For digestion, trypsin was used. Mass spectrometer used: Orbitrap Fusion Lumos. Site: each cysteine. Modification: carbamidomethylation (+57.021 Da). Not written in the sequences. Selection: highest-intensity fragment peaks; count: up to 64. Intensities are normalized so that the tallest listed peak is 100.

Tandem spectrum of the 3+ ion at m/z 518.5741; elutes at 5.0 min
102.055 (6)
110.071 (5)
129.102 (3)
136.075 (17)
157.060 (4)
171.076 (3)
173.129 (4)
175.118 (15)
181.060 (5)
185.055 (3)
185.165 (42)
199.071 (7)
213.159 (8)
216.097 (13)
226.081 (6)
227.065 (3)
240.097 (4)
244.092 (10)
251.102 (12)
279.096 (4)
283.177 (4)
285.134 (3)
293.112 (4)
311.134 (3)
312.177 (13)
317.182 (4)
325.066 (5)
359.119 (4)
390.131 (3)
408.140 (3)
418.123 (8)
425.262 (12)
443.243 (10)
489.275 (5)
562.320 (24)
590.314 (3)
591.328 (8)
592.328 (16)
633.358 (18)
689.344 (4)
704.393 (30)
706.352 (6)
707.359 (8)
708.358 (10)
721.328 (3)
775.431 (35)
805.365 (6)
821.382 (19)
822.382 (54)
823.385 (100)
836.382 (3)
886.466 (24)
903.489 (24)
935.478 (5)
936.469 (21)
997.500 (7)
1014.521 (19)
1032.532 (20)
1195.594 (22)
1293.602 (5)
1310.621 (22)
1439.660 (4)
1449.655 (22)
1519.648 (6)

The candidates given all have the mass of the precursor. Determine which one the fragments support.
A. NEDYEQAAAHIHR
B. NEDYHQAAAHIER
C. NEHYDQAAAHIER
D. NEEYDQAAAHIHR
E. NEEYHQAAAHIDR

A
Series b and y, matched ions: 15 for A, 7 for B, 4 for C, 12 for D and 4 for E.

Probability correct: 99%
Ions assigned:
775.431 → y7
704.393 → y6
886.466 → y8-NH3
562.320 → y4
903.489 → y8
1195.594 → y10
1310.621 → y11
1032.532 → y9
1014.521 → y9-H2O
633.358 → y5
136.075 → imm(Y)
175.118 → y1
216.097 → a2
312.177 → y2
251.102 → internal DY-CO
425.262 → y3
244.092 → b2
102.055 → imm(E)
226.081 → b2-H2O
1293.602 → y11-NH3
110.071 → imm(H)
279.096 → internal DY
317.182 → y5++
1439.660 → y12
293.112 → internal YE
359.119 → b3
227.065 → b2-NH3
408.140 → internal EDY
390.131 → internal EDY-H2O